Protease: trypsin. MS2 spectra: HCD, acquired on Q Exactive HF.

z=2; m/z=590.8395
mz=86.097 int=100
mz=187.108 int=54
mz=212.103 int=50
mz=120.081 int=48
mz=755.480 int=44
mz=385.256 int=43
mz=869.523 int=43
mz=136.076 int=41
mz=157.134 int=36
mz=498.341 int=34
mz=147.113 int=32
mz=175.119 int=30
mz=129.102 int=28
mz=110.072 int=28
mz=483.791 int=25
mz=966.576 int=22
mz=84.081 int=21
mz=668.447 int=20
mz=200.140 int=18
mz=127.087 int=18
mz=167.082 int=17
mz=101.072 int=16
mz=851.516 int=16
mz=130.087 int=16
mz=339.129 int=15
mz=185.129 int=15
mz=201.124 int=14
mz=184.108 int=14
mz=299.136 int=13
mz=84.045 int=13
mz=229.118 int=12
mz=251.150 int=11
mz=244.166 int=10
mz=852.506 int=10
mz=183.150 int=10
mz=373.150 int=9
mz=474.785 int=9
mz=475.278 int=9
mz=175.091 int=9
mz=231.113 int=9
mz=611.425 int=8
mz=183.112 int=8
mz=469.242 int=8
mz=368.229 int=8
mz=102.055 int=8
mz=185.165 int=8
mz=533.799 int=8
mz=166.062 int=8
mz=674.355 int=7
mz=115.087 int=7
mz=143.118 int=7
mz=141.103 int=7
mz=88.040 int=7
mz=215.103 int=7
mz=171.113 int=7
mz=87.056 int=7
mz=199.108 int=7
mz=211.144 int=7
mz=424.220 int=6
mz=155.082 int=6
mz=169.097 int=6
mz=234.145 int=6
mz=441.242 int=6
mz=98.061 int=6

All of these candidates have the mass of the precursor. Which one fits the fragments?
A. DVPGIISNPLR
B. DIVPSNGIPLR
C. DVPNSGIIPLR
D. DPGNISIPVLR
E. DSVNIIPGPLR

Which one? C, DVPNSGIIPLR.

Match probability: 99%
Assignments: 86.097 (imm. L/I), 187.108 (a2), 212.103 (internal PN), 755.480 (y7), 385.256 (y3), 869.523 (y8), 498.341 (y4), 175.119 (y1), 483.791 (y9²⁺), 966.576 (y9), 668.447 (y6), 851.516 (y8-H2O), 184.108 (internal PN-CO), 299.136 (internal PNS), 183.150 (internal IP-CO), 474.785 (y9-H2O²⁺), 475.278 (y9-NH3²⁺), 611.425 (y5), 469.242 (internal PNSGI), 368.229 (y3-NH3), 143.118 (internal GI-CO), 88.040 (a1), 215.103 (b2), 171.113 (internal GI), 87.056 (imm. N), 211.144 (internal IP)